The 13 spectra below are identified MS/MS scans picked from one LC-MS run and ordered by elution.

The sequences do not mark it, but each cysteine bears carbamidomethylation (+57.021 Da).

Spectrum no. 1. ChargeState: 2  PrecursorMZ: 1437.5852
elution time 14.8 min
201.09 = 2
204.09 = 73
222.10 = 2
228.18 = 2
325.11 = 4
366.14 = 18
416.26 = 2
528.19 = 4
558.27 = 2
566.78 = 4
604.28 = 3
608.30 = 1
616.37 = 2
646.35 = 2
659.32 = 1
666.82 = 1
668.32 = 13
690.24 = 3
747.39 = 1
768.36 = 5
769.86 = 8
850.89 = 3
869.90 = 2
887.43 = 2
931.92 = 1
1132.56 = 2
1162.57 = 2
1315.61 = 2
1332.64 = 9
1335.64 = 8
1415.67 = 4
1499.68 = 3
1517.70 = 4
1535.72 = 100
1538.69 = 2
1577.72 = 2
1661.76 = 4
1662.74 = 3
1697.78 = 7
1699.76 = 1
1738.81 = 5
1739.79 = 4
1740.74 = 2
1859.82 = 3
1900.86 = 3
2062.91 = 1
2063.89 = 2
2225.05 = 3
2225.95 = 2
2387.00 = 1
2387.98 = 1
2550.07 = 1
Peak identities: {"1535.72": "Y1", "204.09": "HexNAc", "366.14": "HexHexNAc", "1332.64": "Y0", "768.36": "Y1++", "1738.81": "Y2", "528.19": "Hex2HexNAc", "566.78": "y(10)++", "1900.86": "Y3", "558.27": "y(10)-NH3++", "869.90": "Y2++", "1132.56": "y(10)", "416.26": "y(3)", "201.09": "b(2)", "646.35": "y(5)", "2062.91": "Y4", "666.82": "Y0++", "747.39": "y(6)"}
Proposed peptides: {"AEPSSN[Glycan:HexNAc2Hex7]TTEQIR picked at isotope +1": 0.90}
Monoisotopic mass: 2872.1602 Da | Residues the ladder does not order: A1-E2, P3-N6, T8-E9, Q10-R12

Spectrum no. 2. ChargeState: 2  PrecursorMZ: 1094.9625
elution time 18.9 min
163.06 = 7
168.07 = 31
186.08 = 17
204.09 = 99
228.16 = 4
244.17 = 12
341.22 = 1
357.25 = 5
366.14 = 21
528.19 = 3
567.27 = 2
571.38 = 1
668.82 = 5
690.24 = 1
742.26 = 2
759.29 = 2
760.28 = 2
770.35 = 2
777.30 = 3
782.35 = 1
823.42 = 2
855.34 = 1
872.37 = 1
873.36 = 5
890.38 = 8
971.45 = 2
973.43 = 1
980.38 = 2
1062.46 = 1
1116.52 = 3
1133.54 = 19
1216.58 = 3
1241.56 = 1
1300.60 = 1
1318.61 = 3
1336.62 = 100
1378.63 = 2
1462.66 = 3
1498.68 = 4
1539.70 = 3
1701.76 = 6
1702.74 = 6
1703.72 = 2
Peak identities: {"1336.62": "Y1", "204.09": "HexNAc", "168.07": "HexNAc-2H2O", "366.14": "HexHexNAc", "1133.54": "Y0", "186.08": "HexNAc-H2O", "244.17": "y(2)", "890.38": "b(8)", "1701.76": "Y3", "668.82": "Y1++", "357.25": "y(3)", "873.36": "b(8)-NH3", "777.30": "b(7)", "1539.70": "Y2", "528.19": "Hex2HexNAc", "567.27": "Y0++", "760.28": "b(7)-NH3", "759.29": "b(7)-H2O", "770.35": "Y2++", "872.37": "b(8)-H2O", "571.38": "y(5)"}
Proposed peptides: {"AGCN[Glycan:HexNAc2Hex4]CTILPK picked at isotope +1": 0.90}
Monoisotopic mass: 2186.9069 Da | Residues the ladder does not order: A1-C5, T6-I7, P9-K10

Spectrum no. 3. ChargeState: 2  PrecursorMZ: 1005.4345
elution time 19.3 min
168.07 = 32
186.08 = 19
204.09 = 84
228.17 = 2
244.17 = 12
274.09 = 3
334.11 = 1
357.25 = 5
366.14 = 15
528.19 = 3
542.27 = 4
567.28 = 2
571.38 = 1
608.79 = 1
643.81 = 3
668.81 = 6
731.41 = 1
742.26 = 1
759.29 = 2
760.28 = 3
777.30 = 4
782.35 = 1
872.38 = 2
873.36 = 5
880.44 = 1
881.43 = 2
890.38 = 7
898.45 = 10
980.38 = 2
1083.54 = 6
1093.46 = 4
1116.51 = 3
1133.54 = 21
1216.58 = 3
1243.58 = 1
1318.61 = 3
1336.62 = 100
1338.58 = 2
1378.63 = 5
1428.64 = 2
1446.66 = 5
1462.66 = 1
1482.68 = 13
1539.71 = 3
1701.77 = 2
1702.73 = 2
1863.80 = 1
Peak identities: {"1336.62": "Y1", "204.09": "HexNAc", "168.07": "HexNAc-2H2O", "1133.54": "Y0", "186.08": "HexNAc-H2O", "366.14": "HexHexNAc", "1482.68": "Y1+Fuc", "244.17": "y(2)", "890.38": "b(8)", "668.81": "Y1++", "357.25": "y(3)", "873.36": "b(8)-NH3", "777.30": "b(7)", "528.19": "Hex2HexNAc", "760.28": "b(7)-NH3", "1539.71": "Y2", "759.29": "b(7)-H2O", "1701.77": "Y3", "567.28": "Y0++", "872.38": "b(8)-H2O", "1863.80": "Y4", "731.41": "y(6)", "571.38": "y(5)"}
Proposed peptides: {"AGCN[Glycan:HexNAc2Hex2Fuc1]CTILPK": 0.90}
Monoisotopic mass: 2008.8592 Da | Precursor error: -2.4 ppm | Residues the ladder does not order: A1-N4, T6-I7, P9-K10

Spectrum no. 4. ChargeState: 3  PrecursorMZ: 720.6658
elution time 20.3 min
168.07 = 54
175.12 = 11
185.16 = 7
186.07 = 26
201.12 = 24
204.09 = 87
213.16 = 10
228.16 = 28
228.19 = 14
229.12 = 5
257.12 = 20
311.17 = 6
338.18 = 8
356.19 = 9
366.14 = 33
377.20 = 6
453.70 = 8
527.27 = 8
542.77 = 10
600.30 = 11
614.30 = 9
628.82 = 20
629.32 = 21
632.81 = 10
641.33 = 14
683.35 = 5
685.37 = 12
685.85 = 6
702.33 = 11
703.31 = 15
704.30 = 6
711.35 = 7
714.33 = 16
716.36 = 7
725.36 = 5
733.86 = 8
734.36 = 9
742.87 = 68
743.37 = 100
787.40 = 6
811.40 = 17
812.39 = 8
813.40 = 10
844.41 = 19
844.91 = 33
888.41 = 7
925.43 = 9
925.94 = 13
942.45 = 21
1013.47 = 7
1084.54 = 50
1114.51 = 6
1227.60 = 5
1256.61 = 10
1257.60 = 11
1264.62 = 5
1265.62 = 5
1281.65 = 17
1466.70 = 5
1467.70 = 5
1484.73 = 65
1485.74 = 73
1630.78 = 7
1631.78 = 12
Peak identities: {"743.37": "Y1++ 13C", "204.09": "HexNAc", "1485.74": "Y1 13C", "742.87": "Y1++", "1484.73": "Y1", "168.07": "HexNAc-2H2O", "844.91": "Y2++ 13C", "366.14": "HexHexNAc", "186.07": "HexNAc-H2O", "201.12": "a(2)", "844.41": "Y2++", "1281.65": "Y0", "641.33": "Y0++", "925.94": "Y3++ 13C", "1631.78": "Y1+Fuc 13C", "175.12": "y(1)", "925.43": "Y3++", "614.30": "y(5)", "527.27": "y(10)++", "1630.78": "Y1+Fuc", "229.12": "b(2)"}
Proposed peptides: {"DLGPTLAN[Glycan:HexNAc2Hex2Fuc1]STHR picked at isotope +2": 0.90}
Monoisotopic mass: 2156.9696 Da | Residues the ladder does not order: D1-L2, G3-A7, N8-H11

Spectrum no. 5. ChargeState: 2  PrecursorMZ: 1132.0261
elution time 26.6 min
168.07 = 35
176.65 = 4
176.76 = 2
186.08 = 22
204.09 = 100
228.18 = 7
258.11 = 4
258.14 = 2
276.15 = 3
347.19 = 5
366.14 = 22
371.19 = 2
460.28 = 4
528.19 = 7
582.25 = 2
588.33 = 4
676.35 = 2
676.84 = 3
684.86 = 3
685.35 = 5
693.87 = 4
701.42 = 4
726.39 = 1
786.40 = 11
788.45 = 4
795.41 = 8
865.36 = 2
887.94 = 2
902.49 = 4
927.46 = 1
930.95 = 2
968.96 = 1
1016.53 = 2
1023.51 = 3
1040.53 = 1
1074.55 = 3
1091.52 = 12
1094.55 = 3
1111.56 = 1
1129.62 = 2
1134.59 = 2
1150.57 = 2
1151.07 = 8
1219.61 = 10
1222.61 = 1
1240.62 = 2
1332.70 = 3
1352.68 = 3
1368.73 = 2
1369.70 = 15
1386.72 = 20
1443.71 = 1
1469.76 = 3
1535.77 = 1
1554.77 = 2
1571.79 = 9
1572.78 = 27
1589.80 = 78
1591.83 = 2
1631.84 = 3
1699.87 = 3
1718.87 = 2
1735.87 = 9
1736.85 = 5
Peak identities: {"204.09": "HexNAc", "1589.80": "Y1", "168.07": "HexNAc-2H2O", "366.14": "HexHexNAc", "186.08": "HexNAc-H2O", "1386.72": "Y0", "1735.87": "Y1+Fuc", "795.41": "Y1++", "528.19": "Hex2HexNAc", "347.19": "y(3)", "693.87": "Y0++", "902.49": "y(8)", "460.28": "y(4)", "588.33": "y(5)", "788.45": "y(7)", "701.42": "y(6)", "258.11": "b(2)", "1094.55": "b(10)-NH3", "276.15": "y(2)", "1023.51": "b(9)-NH3", "1129.62": "y(10)", "258.14": "y(2)-H2O", "1016.53": "y(9)", "1240.62": "b(11)", "582.25": "b(5)-NH3", "371.19": "b(3)", "1040.53": "b(9)", "1111.56": "b(10)", "927.46": "b(8)", "1222.61": "b(11)-H2O"}
Proposed peptides: {"QELN[Glycan:HexNAc2Hex2Fuc1]NSLQLAEK": 0.90}
Monoisotopic mass: 2262.0374 Da | Precursor error: +0.1 ppm | Residues the ladder does not order: Q1-E2

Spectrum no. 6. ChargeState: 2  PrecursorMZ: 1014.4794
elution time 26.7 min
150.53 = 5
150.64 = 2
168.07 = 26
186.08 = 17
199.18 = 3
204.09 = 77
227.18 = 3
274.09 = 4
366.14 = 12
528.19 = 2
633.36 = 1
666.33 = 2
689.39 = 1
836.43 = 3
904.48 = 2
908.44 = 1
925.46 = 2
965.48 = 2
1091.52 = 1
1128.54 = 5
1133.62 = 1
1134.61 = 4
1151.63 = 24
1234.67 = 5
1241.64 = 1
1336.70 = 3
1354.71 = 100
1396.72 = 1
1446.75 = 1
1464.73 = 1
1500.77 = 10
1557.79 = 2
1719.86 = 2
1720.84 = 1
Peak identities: {"1354.71": "Y1", "204.09": "HexNAc", "168.07": "HexNAc-2H2O", "1151.63": "Y0", "186.08": "HexNAc-H2O", "366.14": "HexHexNAc", "1500.77": "Y1+Fuc", "199.18": "a(2)", "227.18": "b(2)", "528.19": "Hex2HexNAc", "1557.79": "Y2", "925.46": "y(8)", "904.48": "b(8)", "908.44": "y(8)-NH3", "633.36": "y(6)", "689.39": "b(6)"}
Proposed peptides: {"ILYEGLN[Glycan:HexNAc2Hex2Fuc1]TTK": 0.90}
Monoisotopic mass: 2026.9457 Da | Precursor error: -0.7 ppm | Residues the ladder does not order: Y3-E4, G5-L6, N7-T8, T9-K10

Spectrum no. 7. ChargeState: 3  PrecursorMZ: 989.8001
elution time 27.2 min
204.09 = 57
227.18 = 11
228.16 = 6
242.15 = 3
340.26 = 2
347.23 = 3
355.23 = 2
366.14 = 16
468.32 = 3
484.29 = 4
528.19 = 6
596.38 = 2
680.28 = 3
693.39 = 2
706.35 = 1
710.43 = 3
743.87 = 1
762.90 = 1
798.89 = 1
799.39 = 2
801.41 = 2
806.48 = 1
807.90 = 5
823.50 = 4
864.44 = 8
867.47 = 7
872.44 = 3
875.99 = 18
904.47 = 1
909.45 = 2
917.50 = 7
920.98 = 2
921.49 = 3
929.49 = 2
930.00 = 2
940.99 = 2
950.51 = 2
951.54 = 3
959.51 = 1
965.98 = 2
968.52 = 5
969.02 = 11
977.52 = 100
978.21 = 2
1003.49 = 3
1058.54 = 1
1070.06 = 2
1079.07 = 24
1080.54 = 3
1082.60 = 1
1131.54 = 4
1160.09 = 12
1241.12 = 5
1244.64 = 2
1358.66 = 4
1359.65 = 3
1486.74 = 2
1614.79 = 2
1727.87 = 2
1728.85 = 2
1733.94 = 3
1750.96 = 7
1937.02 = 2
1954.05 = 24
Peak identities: {"977.52": "Y1++", "204.09": "HexNAc", "1954.05": "Y1", "1079.07": "Y2++", "875.99": "Y0++", "366.14": "HexHexNAc", "1160.09": "Y3++", "227.18": "b(2)", "1750.96": "Y0", "528.19": "Hex2HexNAc", "1241.12": "Y4++", "823.50": "b(7)", "484.29": "y(4)", "710.43": "b(6)", "242.15": "internal LQ", "347.23": "y(3)", "468.32": "b(4)", "340.26": "b(3)", "596.38": "b(5)", "693.39": "b(6)-NH3", "355.23": "internal LLQ", "762.90": "y(13)++", "1082.60": "b(9)", "806.48": "b(7)-NH3", "706.35": "y(12)++"}
Proposed peptides: {"ILLQQNIQMAN[Glycan:HexNAc2Hex5]HTVK": 0.90}
Monoisotopic mass: 2966.3788 Da | Precursor error: -0.1 ppm | Residues the ladder does not order: Q8-M9, A10-N11, T13-K15

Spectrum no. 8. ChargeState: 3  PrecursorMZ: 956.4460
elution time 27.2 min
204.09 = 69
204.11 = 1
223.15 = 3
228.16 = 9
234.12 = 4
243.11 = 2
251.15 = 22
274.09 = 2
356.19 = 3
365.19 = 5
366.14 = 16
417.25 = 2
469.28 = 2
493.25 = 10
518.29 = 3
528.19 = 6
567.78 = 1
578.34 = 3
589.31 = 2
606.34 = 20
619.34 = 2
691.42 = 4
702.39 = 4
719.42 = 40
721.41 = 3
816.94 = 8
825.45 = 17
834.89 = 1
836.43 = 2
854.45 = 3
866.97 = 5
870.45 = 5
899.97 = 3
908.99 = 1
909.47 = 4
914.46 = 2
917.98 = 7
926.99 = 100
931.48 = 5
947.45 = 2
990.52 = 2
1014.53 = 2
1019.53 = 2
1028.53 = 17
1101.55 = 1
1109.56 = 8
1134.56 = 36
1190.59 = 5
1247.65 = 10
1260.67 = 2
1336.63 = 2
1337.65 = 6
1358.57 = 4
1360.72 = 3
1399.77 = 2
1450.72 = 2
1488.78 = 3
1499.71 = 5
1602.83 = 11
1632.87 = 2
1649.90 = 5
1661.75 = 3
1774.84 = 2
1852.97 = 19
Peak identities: {"926.99": "Y1++", "204.09": "HexNAc", "719.42": "b(6)", "251.15": "b(2)", "606.34": "b(5)", "1852.97": "Y1", "825.45": "Y0++", "1028.53": "Y2++", "366.14": "HexHexNAc", "493.25": "b(4)", "1109.56": "Y3++", "528.19": "Hex2HexNAc", "931.48": "y(8)", "365.19": "b(3)", "1190.59": "Y4++", "1649.90": "Y0", "702.39": "b(6)-NH3", "691.42": "a(6)", "223.15": "a(2)", "578.34": "a(5)", "356.19": "internal NQL", "518.29": "y(4)", "469.28": "internal NQLL", "1399.77": "y(12)", "1014.53": "b(9)-NH3", "243.11": "internal NQ", "914.46": "y(8)-NH3", "589.31": "b(5)-NH3", "417.25": "y(3)", "619.34": "y(5)"}
Proposed peptides: {"LHNQLLPN[Glycan:HexNAc2Hex5]TTTLER picked at isotope +1": 0.90}
Monoisotopic mass: 2865.3125 Da | Residues the ladder does not order: L1-H2, P7-T9, L12-R14

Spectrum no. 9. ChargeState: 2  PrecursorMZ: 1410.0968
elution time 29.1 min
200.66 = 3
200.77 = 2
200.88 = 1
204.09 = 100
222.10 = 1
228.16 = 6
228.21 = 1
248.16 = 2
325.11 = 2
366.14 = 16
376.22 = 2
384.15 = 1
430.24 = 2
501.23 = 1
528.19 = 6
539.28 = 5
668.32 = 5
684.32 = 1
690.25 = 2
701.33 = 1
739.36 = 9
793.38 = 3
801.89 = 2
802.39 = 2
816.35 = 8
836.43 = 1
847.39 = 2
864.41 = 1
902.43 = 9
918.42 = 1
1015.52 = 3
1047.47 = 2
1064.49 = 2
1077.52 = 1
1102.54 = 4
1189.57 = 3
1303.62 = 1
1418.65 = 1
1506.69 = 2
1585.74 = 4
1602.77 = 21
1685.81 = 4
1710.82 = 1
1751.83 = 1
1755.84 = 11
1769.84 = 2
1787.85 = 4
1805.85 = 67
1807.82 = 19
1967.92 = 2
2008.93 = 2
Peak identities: {"204.09": "HexNAc", "1805.85": "Y1", "1602.77": "Y0", "366.14": "HexHexNAc", "739.36": "y(6)", "902.43": "y(7)", "528.19": "Hex2HexNAc", "539.28": "y(4)", "668.32": "y(5)", "1102.54": "y(9)", "1015.52": "y(8)", "1189.57": "y(10)", "847.39": "b(8)-NH3", "802.39": "Y0++ 13C", "1064.49": "b(10)", "248.16": "y(2)", "801.89": "Y0++", "376.22": "y(3)", "2008.93": "Y2", "1047.47": "b(10)-NH3", "684.32": "b(7)-NH3", "918.42": "b(9)-NH3", "501.23": "b(5)", "1418.65": "y(12)", "864.41": "b(8)", "1303.62": "y(11)"}
Proposed peptides: {"ALDN[Glycan:HexNAc2Hex5]SSLYAEYQTK": 0.90}
Monoisotopic mass: 2818.1802 Da | Precursor error: -0.4 ppm | Residues the ladder does not order: A1-L2, T13-K14

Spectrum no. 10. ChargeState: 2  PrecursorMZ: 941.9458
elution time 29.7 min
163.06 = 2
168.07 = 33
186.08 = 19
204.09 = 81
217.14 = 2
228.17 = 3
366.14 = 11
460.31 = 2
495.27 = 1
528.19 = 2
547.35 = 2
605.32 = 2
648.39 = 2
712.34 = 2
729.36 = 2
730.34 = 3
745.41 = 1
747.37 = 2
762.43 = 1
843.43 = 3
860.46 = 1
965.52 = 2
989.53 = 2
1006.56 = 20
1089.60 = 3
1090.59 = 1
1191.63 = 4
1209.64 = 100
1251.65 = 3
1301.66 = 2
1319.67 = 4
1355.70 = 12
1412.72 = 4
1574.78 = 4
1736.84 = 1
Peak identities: {"1209.64": "Y1", "204.09": "HexNAc", "168.07": "HexNAc-2H2O", "1006.56": "Y0", "186.08": "HexNAc-H2O", "1355.70": "Y1+Fuc", "366.14": "HexHexNAc", "1412.72": "Y2", "1574.78": "Y3", "730.34": "b(7)-NH3", "843.43": "b(8)-NH3", "547.35": "y(5)", "605.32": "Y1++", "528.19": "Hex2HexNAc", "648.39": "y(6)", "217.14": "a(2)", "747.37": "b(7)", "729.36": "b(7)-H2O", "460.31": "y(4)", "860.46": "b(8)", "762.43": "y(7)", "745.41": "y(7)-NH3", "1736.84": "Y4"}
Proposed peptides: {"MLN[Glycan:HexNAc2Hex2Fuc1]TSSLLK": 0.90}
Monoisotopic mass: 1881.8752 Da | Precursor error: +1.0 ppm | Residues the ladder does not order: M1-L2, S6-L7

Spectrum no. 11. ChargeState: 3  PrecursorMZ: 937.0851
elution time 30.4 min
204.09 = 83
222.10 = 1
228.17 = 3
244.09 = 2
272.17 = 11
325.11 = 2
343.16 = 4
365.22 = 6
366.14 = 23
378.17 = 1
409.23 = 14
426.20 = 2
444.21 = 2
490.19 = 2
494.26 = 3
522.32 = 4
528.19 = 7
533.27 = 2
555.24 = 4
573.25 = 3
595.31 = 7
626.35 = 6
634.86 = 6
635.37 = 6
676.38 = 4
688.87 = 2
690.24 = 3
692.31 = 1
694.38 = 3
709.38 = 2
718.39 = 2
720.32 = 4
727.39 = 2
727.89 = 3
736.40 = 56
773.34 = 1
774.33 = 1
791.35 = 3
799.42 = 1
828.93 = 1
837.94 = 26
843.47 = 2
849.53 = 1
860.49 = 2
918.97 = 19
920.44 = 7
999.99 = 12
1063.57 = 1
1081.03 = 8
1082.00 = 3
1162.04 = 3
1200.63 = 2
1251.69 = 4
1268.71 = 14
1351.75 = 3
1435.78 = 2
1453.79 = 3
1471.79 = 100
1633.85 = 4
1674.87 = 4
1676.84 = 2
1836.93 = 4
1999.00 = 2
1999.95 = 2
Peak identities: {"1471.79": "Y1", "204.09": "HexNAc", "736.40": "Y1++", "837.94": "Y2++", "366.14": "HexHexNAc", "918.97": "Y3++", "409.23": "y(3)", "1268.71": "Y0", "999.99": "Y4++", "272.17": "y(2)", "1081.03": "Y5++", "528.19": "Hex2HexNAc", "634.86": "Y0++", "1674.87": "Y2", "522.32": "y(4)", "1836.93": "Y3", "533.27": "b(5)", "860.49": "b(8)", "843.47": "b(8)-NH3", "849.53": "y(7)"}
Proposed peptides: {"ASFN[Glycan:HexNAc2Hex7]ITLIHPR": 0.90}
Monoisotopic mass: 2808.2322 Da | Precursor error: +0.4 ppm | Residues the ladder does not order: A1-N4, T6-L7, P10-R11

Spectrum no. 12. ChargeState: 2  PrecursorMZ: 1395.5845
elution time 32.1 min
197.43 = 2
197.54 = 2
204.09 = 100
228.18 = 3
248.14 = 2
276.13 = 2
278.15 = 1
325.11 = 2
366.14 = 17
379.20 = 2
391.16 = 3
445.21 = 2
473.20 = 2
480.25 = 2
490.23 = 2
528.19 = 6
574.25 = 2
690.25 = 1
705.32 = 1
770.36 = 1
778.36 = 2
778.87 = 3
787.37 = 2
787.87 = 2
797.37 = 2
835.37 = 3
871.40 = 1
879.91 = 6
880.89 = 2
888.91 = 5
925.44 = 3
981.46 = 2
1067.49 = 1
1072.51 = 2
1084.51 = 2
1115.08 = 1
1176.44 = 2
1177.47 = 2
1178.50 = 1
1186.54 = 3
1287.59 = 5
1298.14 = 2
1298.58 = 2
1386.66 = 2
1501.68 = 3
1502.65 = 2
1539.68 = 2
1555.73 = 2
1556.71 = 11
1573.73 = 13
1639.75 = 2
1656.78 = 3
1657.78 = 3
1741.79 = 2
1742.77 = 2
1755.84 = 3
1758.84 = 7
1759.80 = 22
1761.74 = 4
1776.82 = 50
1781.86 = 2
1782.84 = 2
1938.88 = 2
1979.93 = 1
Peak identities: {"204.09": "HexNAc", "1776.82": "Y1", "366.14": "HexHexNAc", "1573.73": "Y0", "528.19": "Hex2HexNAc", "888.91": "Y1++", "391.16": "b(3)", "835.37": "b(7)-NH3", "490.23": "b(4)", "248.14": "a(2)", "787.87": "Y0++ 13C", "276.13": "b(2)", "379.20": "y(3)", "1298.58": "y(11)", "473.20": "b(4)-NH3", "480.25": "y(4)", "574.25": "b(5)-NH3", "787.37": "Y0++", "1084.51": "y(9)", "1067.49": "y(9)-NH3", "705.32": "b(6)", "278.15": "y(2)", "1178.50": "b(10)-NH3"}
Proposed peptides: {"QFDVTNFQN[Glycan:HexNAc2Hex5]TTMK": 0.90}
Monoisotopic mass: 2789.1471 Da | Precursor error: +2.6 ppm | Residues the ladder does not order: Q1-F2, T5-N6, F7-N9, M12-K13

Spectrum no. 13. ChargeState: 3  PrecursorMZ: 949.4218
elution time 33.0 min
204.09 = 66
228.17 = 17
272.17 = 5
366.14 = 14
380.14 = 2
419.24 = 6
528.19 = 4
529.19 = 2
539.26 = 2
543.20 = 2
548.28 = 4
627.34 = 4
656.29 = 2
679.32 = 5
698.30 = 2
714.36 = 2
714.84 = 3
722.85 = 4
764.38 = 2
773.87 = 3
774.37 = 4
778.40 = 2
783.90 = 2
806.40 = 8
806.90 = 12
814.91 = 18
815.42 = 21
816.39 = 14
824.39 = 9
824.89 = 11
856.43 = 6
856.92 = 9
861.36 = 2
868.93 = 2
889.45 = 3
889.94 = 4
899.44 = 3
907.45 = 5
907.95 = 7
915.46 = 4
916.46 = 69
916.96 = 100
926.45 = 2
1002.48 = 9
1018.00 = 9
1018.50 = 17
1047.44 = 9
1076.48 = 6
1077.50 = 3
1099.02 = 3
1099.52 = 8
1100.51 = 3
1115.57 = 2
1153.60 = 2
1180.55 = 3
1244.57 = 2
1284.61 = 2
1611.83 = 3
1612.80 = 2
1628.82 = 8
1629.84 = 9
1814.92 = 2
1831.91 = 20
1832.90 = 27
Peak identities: {"916.96": "Y1++ 13C", "916.46": "Y1++", "204.09": "HexNAc", "815.42": "Y0++ 13C", "1831.91": "Y1", "814.91": "Y0++", "1018.50": "Y2++ 13C", "366.14": "HexHexNAc", "816.39": "y(6)", "1018.00": "Y2++", "1002.48": "y(8)", "1099.52": "Y3++ 13C", "1628.82": "Y0", "419.24": "y(3)", "272.17": "y(2)", "679.32": "y(5)", "528.19": "Hex2HexNAc", "627.34": "b(7)", "915.46": "y(7)", "548.28": "y(4)", "722.85": "y(13)++", "1099.02": "Y3++", "1115.57": "y(9)"}
Proposed peptides: {"AITGGN[Glycan:HexNAc2Hex5]LSVHMEFPR picked at isotope +1": 0.90}
Monoisotopic mass: 2844.2369 Da | Residues the ladder does not order: A1-I2, T3-N6, P14-R15

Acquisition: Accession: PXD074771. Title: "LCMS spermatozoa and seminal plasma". The sample was taken from Equus caballus. Ejaculates separated into seminal plasma and sperm pellet; proteins digested and analysed by Vanquish nanoLC with Orbitrap Exploris 240 in DDA mode; Sequest HT search against horse UniProt proteome, 1% FDR. Recorded for this sample: material: seminal plasma. Peptides were generated by digestion with trypsin. Fragmentation method: HCD.